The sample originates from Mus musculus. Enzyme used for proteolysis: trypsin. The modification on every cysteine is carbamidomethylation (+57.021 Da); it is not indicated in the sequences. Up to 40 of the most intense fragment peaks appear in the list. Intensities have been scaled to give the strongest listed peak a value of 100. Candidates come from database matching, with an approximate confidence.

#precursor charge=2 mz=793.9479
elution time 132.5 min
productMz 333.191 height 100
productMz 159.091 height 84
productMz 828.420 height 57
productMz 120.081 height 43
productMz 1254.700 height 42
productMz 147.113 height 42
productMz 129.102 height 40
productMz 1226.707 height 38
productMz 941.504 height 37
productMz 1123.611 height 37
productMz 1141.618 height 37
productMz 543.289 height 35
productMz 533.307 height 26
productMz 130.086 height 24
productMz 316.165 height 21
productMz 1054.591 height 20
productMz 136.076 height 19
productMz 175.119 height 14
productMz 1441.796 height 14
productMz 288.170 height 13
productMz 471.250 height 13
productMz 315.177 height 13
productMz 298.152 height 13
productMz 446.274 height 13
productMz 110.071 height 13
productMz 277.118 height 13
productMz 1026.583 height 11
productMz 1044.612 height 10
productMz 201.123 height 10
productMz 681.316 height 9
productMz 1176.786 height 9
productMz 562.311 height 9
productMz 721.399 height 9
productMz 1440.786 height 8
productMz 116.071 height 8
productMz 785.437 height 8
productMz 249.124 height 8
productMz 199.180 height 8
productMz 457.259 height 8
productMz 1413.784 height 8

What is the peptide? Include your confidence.
GTRLDGLDLISIWK (prob. 99%)

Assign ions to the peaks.
129.102 = y1-H2O | 130.086 = y1-NH3 | 147.113 = y1 | 159.091 = Imm-W | 201.123 = IS internal | 298.152 = b3-NH3 | 315.177 = b3 | 316.165 = y2-NH3 | 333.191 = y2 | 446.274 = y3 | 471.250 = b9²⁺ | 533.307 = y4 | 543.289 = b5 | 562.311 = b11-H2O²⁺ | 785.437 = prec-NH3²⁺ | 828.420 = b8 | 941.504 = b9 | 1044.612 = y9 | 1054.591 = b10 | 1123.611 = b11-H2O | 1141.618 = b11 | 1226.707 = a12 | 1254.700 = b12 | 1440.786 = b13 | 1441.796 = b13 13C

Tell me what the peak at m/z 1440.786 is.
The peak at m/z 1440.786 is b13: the first 13 residues (GTRLDGLDLISIW), charge 1+.

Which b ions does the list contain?
b3, b5, b8, b9, b10, b11, b12 and b13.

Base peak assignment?
m/z 333.191 corresponds to y2, i.e. the last 2 residues (WK), charge 1+.

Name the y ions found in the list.
y1, y2, y3, y4 and y9.